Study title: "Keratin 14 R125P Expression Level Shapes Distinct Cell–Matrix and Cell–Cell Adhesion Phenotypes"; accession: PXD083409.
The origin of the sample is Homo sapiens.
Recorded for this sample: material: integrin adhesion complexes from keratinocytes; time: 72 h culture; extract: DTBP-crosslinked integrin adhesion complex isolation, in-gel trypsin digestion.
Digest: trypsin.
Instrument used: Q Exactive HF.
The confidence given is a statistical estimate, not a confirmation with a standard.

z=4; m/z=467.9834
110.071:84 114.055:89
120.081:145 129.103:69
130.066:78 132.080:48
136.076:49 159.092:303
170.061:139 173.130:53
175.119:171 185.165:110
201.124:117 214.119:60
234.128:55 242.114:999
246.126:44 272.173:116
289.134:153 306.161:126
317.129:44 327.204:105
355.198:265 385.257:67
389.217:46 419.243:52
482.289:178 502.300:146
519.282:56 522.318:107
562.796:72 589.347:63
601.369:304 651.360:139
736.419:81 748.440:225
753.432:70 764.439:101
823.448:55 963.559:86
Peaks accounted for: 110.071 [immonium H]; 159.092 [immonium W]; 175.119 [y1]; 272.173 [y2]; 385.257 [y3]; 519.282 [y8 2+]; 522.318 [y4]; 562.796 [y9 2+]; 651.360 [y5]; 764.439 [y6]
Top candidate: NC(cam)KDNLSSWLEHLPR (prob. 0.99)
Precursor error: +2.4 ppm | Intensity explained: 23% | Bond coverage: 8 of 14 | Source protein: Envoplakin (EVPL, Q92817) | Residues: 757-771 | Taxon: Homo sapiens | Neutral mass: 1867.904 Da